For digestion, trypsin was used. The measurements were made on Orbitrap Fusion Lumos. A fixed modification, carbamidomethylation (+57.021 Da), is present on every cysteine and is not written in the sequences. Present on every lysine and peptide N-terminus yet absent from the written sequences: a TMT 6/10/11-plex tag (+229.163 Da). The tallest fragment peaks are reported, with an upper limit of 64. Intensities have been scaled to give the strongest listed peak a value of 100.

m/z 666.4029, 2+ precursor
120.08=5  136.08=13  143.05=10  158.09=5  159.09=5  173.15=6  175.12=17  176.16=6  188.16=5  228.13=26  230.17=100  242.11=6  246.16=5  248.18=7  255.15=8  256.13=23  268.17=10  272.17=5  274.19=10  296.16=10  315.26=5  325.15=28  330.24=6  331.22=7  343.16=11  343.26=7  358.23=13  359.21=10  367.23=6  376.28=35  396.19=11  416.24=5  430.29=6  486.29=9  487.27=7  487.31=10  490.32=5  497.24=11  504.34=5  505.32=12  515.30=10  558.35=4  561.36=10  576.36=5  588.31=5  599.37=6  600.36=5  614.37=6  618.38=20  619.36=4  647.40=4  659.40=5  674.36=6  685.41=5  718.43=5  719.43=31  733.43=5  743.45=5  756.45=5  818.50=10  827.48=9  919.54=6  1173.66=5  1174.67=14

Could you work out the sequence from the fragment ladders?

The precursor ion at m/z 666.4029 carries charge 2+, so its neutral mass is 1330.791 Da.

y ions: C-terminus first, starting mass water plus a proton (19.018):
y1 376.28: +357.26 = K(+229.16)
y2 505.32: +129.04 = E
y3 576.36: +71.04 = A
y4 647.40: +71.04 = A
y5 718.43: +71.03 = A
Difference between MH+ and the last y ion: 613.37 = a gap, left open

b series read N-terminus first; origin at a proton (1.007):
b1 359.21: +358.20 = E with the terminal +229.16
b2 416.24: +57.03 = G
b3 515.30: +99.06 = V
b4 614.37: +99.07 = V
b5 685.41: +71.04 = A
b6 756.45: +71.04 = A
b7 827.48: +71.03 = A
MH+ less water exceeds the last b ion by 486.31, corresponding to perhaps E + K(+229.16) (order unknown)

Peptide: EGVVAAAEK | calculated mass: 1330.786 Da.

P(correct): 99%
Fragment ions: [(230.17, "whole tag"), (331.22, "a1"), (359.21, "b1"), (376.28, "y1"), (416.24, "b2"), (487.31, "a3"), (505.32, "y2"), (515.30, "b3"), (558.35, "y3-H2O"), (576.36, "y3"), (614.37, "b4"), (647.40, "y4"), (685.41, "b5"), (718.43, "y5"), (756.45, "b6"), (827.48, "b7")]